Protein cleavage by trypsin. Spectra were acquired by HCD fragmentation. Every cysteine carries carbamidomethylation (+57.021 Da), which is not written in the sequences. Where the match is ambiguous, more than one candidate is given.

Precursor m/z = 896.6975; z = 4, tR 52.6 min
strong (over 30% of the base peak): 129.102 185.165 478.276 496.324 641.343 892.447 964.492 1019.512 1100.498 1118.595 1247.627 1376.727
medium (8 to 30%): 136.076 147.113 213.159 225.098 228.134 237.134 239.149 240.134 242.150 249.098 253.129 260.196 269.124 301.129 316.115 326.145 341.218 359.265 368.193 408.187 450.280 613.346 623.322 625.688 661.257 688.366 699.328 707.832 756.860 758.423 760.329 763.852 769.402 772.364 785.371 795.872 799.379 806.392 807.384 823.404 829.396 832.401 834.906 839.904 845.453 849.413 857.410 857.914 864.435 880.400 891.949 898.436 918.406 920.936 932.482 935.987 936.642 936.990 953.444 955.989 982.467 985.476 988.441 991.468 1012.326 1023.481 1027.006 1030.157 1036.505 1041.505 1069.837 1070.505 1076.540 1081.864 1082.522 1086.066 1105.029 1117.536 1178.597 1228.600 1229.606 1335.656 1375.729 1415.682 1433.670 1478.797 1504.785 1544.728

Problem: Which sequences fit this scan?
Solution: VLQHYQESDKGEELGPGNVQKEVSSSFDHVIK
Certainty: firm

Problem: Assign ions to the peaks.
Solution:
147.113 → y1
260.196 → y2
359.265 → y3
496.324 → y4
758.423 → y6
845.453 → y7
932.482 → y8
1019.512 → y9
1118.595 → y10
1247.627 → y11
1375.729 → y12
688.366 → y12²⁺
935.987 → y17²⁺
964.492 → y18²⁺
1178.597 → y22²⁺
1081.864 → y29³⁺
213.159 → b2
341.218 → b3
478.276 → b4
641.343 → b5
769.402 → b6
898.436 → b7
985.476 → b8
1100.498 → b9
1228.600 → b10
707.832 → b12²⁺
772.364 → b13²⁺
857.410 → b15²⁺
991.468 → b18²⁺
1105.029 → b20²⁺
1544.728 → b28²⁺
1030.157 → b28³⁺
129.102 → y1-H2O
1229.606 → y11-H2O
955.989 → y18-NH3²⁺
1076.540 → y20-H2O²⁺
623.322 → b5-H2O
699.328 → b12-NH3²⁺
763.852 → b13-NH3²⁺
982.467 → b18-H2O²⁺
185.165 → a2
450.280 → a4
613.346 → a5
892.447 → p-NH3⁴⁺
228.134 → internal VQ
237.134 → internal HV
242.150 → internal LQ
269.124 → internal PGN
301.129 → internal HY
316.115 → internal GEE
326.145 → internal GPGN
368.193 → internal PGNV
136.076 → Imm-Y
857.914 → b15²⁺ 13C
1376.727 → y12 13C

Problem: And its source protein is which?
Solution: Mitochondrial carrier homolog 2 (MTCH2, Q9Y6C9), residues 91 to 122.

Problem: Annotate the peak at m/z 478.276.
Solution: The m/z 478.276 peak is b4, meaning the first 4 residues (VLQH), charge 1+.

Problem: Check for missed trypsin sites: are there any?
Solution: No cut occurred after K10 and K21, so the count is 2.